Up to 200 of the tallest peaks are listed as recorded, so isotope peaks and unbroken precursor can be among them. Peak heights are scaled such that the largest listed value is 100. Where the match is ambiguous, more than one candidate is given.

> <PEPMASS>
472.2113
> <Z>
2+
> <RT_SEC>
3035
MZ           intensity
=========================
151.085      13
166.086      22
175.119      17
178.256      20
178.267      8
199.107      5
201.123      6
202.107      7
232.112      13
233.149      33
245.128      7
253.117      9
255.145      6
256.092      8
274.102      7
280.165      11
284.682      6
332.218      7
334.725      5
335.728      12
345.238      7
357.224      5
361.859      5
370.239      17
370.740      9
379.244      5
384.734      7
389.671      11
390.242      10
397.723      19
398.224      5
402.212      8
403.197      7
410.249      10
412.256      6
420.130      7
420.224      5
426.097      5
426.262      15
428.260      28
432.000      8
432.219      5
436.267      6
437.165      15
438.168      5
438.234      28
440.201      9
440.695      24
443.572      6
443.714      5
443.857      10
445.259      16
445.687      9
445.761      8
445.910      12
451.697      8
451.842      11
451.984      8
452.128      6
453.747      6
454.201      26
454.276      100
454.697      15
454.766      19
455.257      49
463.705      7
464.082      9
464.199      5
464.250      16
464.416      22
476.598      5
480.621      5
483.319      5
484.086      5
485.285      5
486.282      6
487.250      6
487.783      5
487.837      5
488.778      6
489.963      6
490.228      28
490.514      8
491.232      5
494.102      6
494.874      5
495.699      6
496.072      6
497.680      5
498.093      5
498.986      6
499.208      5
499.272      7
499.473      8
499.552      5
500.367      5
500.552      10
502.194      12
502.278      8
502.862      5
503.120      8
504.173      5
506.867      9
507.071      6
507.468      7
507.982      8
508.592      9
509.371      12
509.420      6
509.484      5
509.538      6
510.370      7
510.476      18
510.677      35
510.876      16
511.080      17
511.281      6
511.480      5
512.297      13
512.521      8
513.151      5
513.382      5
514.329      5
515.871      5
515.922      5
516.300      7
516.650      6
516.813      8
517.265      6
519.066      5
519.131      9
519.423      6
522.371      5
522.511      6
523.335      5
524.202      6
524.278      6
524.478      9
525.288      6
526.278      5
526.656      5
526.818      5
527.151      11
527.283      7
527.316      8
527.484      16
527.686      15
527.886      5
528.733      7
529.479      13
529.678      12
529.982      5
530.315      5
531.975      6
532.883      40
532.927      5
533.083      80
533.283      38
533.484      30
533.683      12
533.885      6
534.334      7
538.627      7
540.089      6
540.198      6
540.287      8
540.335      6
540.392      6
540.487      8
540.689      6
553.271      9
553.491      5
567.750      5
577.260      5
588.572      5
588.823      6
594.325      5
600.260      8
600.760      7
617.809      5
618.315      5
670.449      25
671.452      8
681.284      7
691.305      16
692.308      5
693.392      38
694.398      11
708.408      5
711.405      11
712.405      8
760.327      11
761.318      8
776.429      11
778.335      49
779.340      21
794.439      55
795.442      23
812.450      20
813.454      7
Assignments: 166.086 = y1 +F | 253.117 = y2 +S | 245.128 = b2 +FP | 403.197 = b4 +SA | 490.228 = b5 +S | 577.260 = b6 +S | 691.305 = b7 +N | 778.335 = b8 +S | 437.165 = y4-NH3 | 524.202 = y5-NH3 | 681.284 = y7-H2O | 760.327 = b8-H2O | 438.168 = y4-NH3 isotope | 491.232 = b5 isotope | 692.308 = b7 isotope | 779.340 = b8 isotope
Proposed peptide: FPSASSNSF (very likely)
Chemical formula: C42H58N10O15 | Error: -0.3 ppm | Matched intensity: 10% | Species: Homo sapiens | Residues the ladder does not order: F1-P2, S3-A4
Probable second peptide in the scan: EGSPIKVTL [z=2] - 233.149 = y2 | 274.102 = b3 | 332.218 = y3 | 670.449 = y6 | 711.405 = b7 | 812.450 = b8

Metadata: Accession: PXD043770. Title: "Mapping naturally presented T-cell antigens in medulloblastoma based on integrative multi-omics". Source organism: Homo sapiens. Conditions of this sample: material: brain tumor tissue; clinical group: medulloblastoma; extract: HLA class I immunoprecipitation (W6/32). The peptides went into the measurement without being digested by a protease. The spectra come from Orbitrap Fusion Lumos, and fragmentation was by CID.